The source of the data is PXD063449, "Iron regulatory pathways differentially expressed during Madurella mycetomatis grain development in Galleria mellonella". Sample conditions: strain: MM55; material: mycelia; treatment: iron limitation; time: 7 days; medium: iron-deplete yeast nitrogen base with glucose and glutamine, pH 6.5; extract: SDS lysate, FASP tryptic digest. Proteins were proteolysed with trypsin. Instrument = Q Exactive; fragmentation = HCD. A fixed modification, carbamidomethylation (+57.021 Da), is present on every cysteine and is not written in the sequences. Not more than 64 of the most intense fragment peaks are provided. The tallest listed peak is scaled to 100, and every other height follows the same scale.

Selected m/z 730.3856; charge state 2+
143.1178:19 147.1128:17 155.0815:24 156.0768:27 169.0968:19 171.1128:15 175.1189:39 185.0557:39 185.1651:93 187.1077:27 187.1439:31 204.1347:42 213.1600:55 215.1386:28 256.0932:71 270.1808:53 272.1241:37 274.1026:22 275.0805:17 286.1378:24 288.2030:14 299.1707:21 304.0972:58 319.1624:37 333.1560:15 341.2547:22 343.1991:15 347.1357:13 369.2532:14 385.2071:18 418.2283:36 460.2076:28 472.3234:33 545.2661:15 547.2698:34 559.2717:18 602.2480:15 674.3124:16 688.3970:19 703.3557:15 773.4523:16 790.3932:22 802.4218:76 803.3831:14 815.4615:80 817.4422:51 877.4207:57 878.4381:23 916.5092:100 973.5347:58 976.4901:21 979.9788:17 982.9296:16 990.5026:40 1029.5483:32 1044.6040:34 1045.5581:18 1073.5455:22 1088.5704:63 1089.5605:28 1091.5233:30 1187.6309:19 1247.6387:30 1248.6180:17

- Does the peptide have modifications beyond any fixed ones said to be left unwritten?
  No reportable modification.

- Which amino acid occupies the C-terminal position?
  Lysine [K].

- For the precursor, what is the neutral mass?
  M = (m/z − 1.00728) × 2 = 1458.757 Da.

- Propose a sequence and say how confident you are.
  VLGVDVSSGVEVDGK
Chance of being right: 99%

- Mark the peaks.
  y1+ (147.1128), y2+ (204.1347), y3+ (319.1624), y4+ (418.2283), y5+ (547.2698), y7+ (703.3557), y8+ (790.3932), y9+ (877.4207), y10+ (976.4901), y11+ (1091.5233), b2+ (213.1600), b3+ (270.1808), b4+ (369.2532), y2-NH3+ (187.1077), a2+ (185.1651), a4+ (341.2547), GVD internal (272.1241), GVE internal (286.1378), LGVD internal (385.2071)
Looks chimeric with: DSAVDGTPTLSELR [z=2] - y1+ (175.1189), b3+ (274.1026), y2+ (288.2030), y7+ (815.4615), y8+ (916.5092), y9+ (973.5347), y11+ (1187.6309)